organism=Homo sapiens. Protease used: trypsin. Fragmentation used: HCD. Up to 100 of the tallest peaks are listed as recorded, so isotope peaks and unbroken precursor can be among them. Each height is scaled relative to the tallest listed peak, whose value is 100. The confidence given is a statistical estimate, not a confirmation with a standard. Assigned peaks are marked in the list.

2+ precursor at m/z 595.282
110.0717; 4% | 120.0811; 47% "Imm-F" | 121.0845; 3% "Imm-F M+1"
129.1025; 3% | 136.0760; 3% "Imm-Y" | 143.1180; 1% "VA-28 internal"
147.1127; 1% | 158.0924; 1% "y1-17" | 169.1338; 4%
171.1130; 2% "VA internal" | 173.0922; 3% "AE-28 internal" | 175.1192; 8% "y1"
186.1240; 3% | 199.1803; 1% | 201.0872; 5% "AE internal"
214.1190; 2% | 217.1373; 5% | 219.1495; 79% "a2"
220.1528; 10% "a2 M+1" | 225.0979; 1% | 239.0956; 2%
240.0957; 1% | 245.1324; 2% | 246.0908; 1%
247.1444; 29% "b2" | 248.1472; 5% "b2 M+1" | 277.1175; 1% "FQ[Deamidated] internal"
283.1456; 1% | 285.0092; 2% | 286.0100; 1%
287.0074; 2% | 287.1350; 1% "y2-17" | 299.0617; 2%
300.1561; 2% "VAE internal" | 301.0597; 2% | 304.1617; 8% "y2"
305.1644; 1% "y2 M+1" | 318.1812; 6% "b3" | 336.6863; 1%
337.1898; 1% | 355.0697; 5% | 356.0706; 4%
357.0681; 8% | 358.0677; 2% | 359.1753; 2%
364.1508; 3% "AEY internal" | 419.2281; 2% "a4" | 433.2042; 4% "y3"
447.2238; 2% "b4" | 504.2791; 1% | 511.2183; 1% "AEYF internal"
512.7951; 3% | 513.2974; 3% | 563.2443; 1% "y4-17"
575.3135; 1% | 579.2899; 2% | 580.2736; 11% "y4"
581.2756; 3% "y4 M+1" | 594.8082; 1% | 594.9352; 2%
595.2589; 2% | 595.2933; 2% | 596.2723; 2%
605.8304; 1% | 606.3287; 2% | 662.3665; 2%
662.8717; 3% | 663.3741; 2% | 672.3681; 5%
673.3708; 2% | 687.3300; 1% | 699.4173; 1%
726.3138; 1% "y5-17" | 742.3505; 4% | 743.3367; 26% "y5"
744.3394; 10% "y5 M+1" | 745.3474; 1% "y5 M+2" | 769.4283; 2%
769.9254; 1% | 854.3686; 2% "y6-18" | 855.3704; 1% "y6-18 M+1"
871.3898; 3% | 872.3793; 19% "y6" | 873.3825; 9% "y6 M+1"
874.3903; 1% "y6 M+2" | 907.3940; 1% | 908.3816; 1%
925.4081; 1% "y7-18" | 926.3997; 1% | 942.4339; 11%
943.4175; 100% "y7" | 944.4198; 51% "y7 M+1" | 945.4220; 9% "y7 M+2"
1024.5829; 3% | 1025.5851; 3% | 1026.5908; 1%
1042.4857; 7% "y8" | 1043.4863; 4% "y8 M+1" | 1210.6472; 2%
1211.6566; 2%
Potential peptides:
#1 FVAEYFQ[Deamidated]ER, 99%
PTMs: deamidation on Q7 | Molecular formula: C56H76N12O17 | Share of listed intensity explained: 78% | Backbone bonds with an ion: 8 of 8 | Source protein: Probable tubulin polyglutamylase TTLL2 (TTLL2, Q9BWV7) | Location: 191-199 | Residues the ladder does not order: none